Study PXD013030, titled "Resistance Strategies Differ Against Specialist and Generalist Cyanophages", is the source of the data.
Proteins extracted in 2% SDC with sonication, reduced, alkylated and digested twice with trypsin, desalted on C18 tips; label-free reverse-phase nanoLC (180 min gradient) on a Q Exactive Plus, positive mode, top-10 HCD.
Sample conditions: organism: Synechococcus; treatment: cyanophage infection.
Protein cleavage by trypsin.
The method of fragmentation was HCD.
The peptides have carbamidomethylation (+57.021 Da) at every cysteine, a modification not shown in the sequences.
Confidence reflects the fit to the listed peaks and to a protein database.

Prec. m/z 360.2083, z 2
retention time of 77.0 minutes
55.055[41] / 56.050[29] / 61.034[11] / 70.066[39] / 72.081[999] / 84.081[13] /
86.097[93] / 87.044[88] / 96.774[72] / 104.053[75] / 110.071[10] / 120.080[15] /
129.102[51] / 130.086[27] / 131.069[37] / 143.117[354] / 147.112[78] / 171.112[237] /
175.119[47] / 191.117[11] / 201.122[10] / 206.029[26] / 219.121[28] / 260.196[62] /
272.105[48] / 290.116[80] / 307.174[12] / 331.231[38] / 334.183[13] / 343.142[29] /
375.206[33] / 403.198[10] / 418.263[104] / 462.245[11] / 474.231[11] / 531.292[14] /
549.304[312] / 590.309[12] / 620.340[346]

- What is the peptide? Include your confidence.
  VAMSAIK (almost certain)

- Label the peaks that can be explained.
  72.08 Imm-V; 143.12 a_2+; 620.34 y_6+; 549.30 y_5+; 171.11 b_2+; 418.26 y_4+; 86.10 Imm-L/I; 290.12 AMS internal; 147.11 y_1+; 104.05 Imm-M; 260.20 y_2+; 129.10 y_1-H2O+; 272.11 AMS-H2O internal; 331.23 y_3+; 130.09 y_1-NH3+; 531.29 y_5-H2O+; 84.08 Imm-K-NH3; 403.20 MSAI internal; 201.12 y_4-NH3++

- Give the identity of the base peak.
  m/z 72.081 is identified as Imm-V, representing the immonium ion of valine.

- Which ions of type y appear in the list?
  y1, y2, y3, y4, y5 and y6.